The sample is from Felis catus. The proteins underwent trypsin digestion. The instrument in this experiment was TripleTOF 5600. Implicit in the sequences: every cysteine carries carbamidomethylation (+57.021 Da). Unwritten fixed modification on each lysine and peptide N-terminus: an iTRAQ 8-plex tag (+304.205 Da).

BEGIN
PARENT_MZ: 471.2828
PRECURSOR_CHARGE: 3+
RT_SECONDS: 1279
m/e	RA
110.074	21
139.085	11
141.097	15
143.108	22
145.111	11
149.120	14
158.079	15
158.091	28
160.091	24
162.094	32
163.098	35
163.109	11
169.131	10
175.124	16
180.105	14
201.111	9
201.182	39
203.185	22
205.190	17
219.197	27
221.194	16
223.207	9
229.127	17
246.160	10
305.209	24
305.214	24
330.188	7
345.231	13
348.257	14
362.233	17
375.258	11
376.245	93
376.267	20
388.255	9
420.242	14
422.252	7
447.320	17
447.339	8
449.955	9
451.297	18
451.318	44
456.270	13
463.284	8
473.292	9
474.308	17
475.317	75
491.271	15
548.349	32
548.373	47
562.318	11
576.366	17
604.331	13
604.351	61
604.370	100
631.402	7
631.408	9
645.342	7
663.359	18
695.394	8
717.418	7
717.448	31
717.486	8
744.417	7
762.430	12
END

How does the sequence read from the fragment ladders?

The uncharged mass of the precursor at m/z 471.2828 (3+) is 1410.827 Da.

y series from the C-terminal end, starting value H2O + H+ (19.018):
y1 451.318: +432.300 = K(+304.21)
y2 548.373: +97.055 = P
y3 695.394: +147.021 = M(+15.99)
Interval from the last y ion to the full peptide (MH+): 716.44 = an unread stretch

b ions: N-terminus first, starting mass one proton (1.007):
b1 376.245: +375.238 = A with the terminal +304.21
b2 475.317: +99.072 = V
b3 604.370: +129.053 = E
b4 717.448: +113.078 = L/I
Remainder from the last b ion to MH+ minus water: 676.38 = an unread stretch

matched_peptide = AVEIM[Oxidation]PK; calculated_mass = 1410.837 Da. The ladders do not distinguish L from I.

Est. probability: 98%
Fragment ions: 604.370 -> b3, 376.245 -> b1, 475.317 -> b2, 548.373 -> y2, 451.318 -> y1, 717.448 -> b4, 305.214 -> cleaved tag, 447.320 -> a2, 576.366 -> a3, 348.257 -> a1, 631.408 -> y3-64, 449.955 -> precursor-64^3, 695.394 -> y3